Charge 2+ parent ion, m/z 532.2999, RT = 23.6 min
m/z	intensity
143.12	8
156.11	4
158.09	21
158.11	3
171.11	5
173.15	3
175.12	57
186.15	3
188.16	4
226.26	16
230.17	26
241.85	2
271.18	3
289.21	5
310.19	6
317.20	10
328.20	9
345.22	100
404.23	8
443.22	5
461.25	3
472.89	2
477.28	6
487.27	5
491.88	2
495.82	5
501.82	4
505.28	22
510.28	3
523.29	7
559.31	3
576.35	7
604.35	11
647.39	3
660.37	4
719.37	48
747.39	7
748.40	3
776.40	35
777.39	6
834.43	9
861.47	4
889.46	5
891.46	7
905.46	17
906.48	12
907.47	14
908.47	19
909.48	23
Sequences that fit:
- [TMT6plex]-SSTVDGLR - 99%
Modifications: a TMT 6/10/11-plex tag on the N-terminus | Molecular formula: C41[13C]4H79N12[15N]O16 | Calculated monoisotopic mass: 1062.5872 Da | Precursor error: -1.9 ppm | Matched intensity: 69% | Cleavages seen: 7 of 7 | Protein match: Ashwin (C2orf49, Q9BVC5) | Position in protein: 90-97 | Protein's organism: Homo sapiens | Neutral mass: 1062.585 Da | Order taken from the database: none
Annotated peaks:
mz,ion
175.12,y1
345.22,y3
559.31,y5
660.37,y6
747.39,y7
317.20,b1
404.23,b2
505.28,b3
604.35,b4
719.37,b5
776.40,b6
158.09,y1-NH3
271.18,y2-NH3
328.20,y3-NH3
443.22,y4-NH3
487.27,b3-H2O
289.21,a1
477.28,a3
576.35,a4
748.40,a6
523.29,parent-H2O^2
143.12,int GL-CO
171.11,int GL
230.17,tag ion

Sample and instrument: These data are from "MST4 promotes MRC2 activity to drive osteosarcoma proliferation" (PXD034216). The sample analysed here came from Homo sapiens. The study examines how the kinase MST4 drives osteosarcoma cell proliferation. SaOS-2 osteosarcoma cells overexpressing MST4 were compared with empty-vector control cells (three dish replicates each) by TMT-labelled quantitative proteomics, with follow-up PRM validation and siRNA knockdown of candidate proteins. Sample details: strain: SaOS-2; material: osteosarcoma cells; tmt mix: MST4 overexpression and empty vector control, three replicates each. Protease: trypsin. The mass spectrometer used was Orbitrap Fusion, with HCD as the fragmentation method.